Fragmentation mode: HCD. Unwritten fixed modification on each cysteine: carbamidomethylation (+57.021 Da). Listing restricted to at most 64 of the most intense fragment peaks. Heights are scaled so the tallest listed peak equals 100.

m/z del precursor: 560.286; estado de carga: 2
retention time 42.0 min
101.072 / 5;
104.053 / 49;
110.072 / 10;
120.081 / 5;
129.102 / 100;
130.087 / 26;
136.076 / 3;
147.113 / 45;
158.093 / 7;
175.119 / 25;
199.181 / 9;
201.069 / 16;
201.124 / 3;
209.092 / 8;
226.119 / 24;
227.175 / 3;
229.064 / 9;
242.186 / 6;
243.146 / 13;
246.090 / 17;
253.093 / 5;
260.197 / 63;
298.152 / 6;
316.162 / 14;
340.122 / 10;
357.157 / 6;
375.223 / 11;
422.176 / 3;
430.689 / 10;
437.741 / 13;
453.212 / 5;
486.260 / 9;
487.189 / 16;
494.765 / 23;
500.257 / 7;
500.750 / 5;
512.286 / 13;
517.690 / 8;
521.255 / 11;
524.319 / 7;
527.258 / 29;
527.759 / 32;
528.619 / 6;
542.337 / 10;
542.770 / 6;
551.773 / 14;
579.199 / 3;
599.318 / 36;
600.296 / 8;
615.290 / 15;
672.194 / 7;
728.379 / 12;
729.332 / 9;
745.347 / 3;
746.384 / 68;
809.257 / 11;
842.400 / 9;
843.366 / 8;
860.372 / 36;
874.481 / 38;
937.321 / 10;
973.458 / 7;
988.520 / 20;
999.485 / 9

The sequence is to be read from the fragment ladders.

Precursor (2+) at m/z 560.286: neutral mass 1118.557 Da.

Start at 19.018 (water plus a proton) and follow the y series from the C-terminus:
y1 147.113: +128.095 = K
y2 260.197: +113.084 = L/I
y3 375.223: +115.026 = D
y4 512.286: +137.063 = H
y5 599.318: +87.032 = S
y6 746.384: +147.066 = F
y7 874.481: +128.097 = K
y8 988.520: +114.039 = N
Mass difference, last y ion to MH+: 131.04 = M

Starting from a proton (1.007), the b series reads from the N-terminus:
b2 246.090: +245.083 = possibly M + N
b4 521.255: +275.165 = possibly F + K
b6 745.347: +224.092 = possibly H + S
b7 860.372: +115.025 = D
b8 973.458: +113.086 = L/I
Spacing between the final b ion and MH+ minus water: 128.10 = K

The peptide MNKFSHDLK is the match, with a theoretical mass of 1118.554 Da. Telling L from I takes more than these masses.

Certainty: 99%
Fragment assignments:
- y1-H2O, 129.102
- y6, 746.384
- y2, 260.197
- imm(M), 104.053
- y1, 147.113
- y7, 874.481
- y5, 599.318
- b7, 860.372
- y1-NH3, 130.087
- y8^2+, 494.765
- y8, 988.520
- b2, 246.090
- precursor-NH3^2+, 551.773
- int NK, 243.146
- y4, 512.286
- y7^2+, 437.741
- y6-H2O, 728.379
- y3, 375.223
- b4, 521.255
- b7^2+, 430.689
- imm(H), 110.072
- b2-NH3, 229.064
- b8, 973.458
- b3-NH3, 357.157
- y2-H2O, 242.186
- int HD, 253.093
- int SHDL, 453.212
- imm(F), 120.081
- b7-NH3^2+, 422.176
- b6, 745.347